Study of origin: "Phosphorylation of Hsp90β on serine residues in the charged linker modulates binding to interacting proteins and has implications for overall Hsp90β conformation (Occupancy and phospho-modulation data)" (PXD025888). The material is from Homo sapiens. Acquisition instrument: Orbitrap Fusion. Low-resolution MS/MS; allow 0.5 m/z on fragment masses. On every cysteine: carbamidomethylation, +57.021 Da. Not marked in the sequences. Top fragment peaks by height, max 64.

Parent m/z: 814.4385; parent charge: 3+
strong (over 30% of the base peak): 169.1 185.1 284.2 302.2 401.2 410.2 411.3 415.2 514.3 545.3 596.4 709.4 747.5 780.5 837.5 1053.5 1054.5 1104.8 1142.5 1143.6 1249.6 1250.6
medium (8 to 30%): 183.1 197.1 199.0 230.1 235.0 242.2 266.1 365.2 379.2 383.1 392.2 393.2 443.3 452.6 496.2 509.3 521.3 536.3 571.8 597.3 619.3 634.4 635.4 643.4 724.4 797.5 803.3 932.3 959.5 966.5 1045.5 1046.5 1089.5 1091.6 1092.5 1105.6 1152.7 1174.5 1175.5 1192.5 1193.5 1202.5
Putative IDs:
1. AAIHQILTENTPVSEQLSVPQR(+10.01) (prob. 0.99)
Calculated monoisotopic mass: 2440.2950 Da
Bond coverage: 16 of 21
Protein: Tudor and KH domain-containing protein (TDRKH, Q9Y2W6)
Protein positions: 113-134
Organism: Homo sapiens
Peak annotations:
185.1  y1
197.1  b4^2
365.2  a4 or b7-18^2
392.2  y3-18
410.2  y3
411.3  y3 13C
509.3  y4
521.3  b5
596.4  y5
597.3  y5 13C
634.4  b6
709.4  y6
747.5  b7
797.5  y14^2
803.3  b15^2
837.5  y7
959.5  b9-18
966.5  y8
1053.5  y9
1054.5  y9 13C
1091.6  b10
1152.7  y10
1192.5  b11
1249.6  y11
1250.6  y11 13C